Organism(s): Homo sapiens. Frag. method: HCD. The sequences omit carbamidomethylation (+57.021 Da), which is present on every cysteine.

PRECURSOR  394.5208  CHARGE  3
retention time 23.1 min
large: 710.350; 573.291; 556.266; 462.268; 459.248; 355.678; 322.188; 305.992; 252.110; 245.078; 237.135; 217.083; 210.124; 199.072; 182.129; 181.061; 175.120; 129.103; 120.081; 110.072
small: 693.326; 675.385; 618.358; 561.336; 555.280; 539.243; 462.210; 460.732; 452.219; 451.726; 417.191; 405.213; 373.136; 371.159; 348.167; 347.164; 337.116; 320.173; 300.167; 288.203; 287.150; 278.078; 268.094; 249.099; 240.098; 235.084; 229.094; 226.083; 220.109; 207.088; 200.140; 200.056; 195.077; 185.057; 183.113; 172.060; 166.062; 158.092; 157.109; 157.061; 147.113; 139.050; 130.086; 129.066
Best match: DEQVHNHFR
Posterior probability: 99%
Theoretical neutral mass: 1180.5374 Da; Explained intensity: 59%; Bonds covered: 7 of 8; Protein match: TBC1 domain family member 22B (TBC1D22B, Q9NU19); Position in protein: 388-396; Neutral mass: 1180.541 Da; Residues the ladder does not order: D1-E2
Peak assignments: 573.291 is y4, 217.083 is a2, 710.350 is y5, 110.072 is imm H, 322.188 is y2, 459.248 is y3, 175.120 is y1, 355.678 is y5^2, 245.078 is b2, 120.081 is imm F, 252.110 is int. HN, 237.135 is int. VH, 556.266 is y4-NH3, 460.732 is y7-NH3^2, 347.164 is y5-NH3^2, 693.326 is y5-NH3, 405.213 is y6^2, 158.092 is y1-NH3, 287.150 is y4^2, 373.136 is b3, 555.280 is y4-H2O, 157.109 is y1-H2O